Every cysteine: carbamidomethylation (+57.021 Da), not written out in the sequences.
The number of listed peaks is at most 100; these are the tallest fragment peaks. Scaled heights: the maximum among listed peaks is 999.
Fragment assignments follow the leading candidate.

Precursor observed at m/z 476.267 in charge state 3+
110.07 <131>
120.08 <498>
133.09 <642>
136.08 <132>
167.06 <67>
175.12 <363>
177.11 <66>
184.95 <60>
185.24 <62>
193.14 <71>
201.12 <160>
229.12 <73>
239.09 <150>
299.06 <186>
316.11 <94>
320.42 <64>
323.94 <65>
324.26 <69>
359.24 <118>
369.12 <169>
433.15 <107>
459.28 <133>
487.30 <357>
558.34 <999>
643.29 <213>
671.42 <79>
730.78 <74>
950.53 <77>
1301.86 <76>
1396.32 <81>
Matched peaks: 175.12 (y1), 201.12 (a2), 229.12 (b2), 316.11 (DEA internal), 359.24 (y3), 487.30 (y4), 558.34 (y5), 643.29 (b6), 671.42 (y6)
Peptide candidates:
- LDEAVDLLAQALR - confident, 99%
Mods: none
Calculated mass: 1425.7827 Da
Matched intensity: 45%
Backbone bonds with an ion: 7 of 12
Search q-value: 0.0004
Organism: Trypanosoma brucei
Precursor neutral mass: 1425.779 Da

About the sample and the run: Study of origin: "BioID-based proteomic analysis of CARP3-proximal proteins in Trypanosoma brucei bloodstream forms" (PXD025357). The sample analysed here came from Trypanosoma brucei. Experimental condition: material: cells; time: bloodstream form. Enzyme used for proteolysis: trypsin. Instrument: Q Exactive. Fragments with a clear isotope pattern were recalculated as singly charged ions.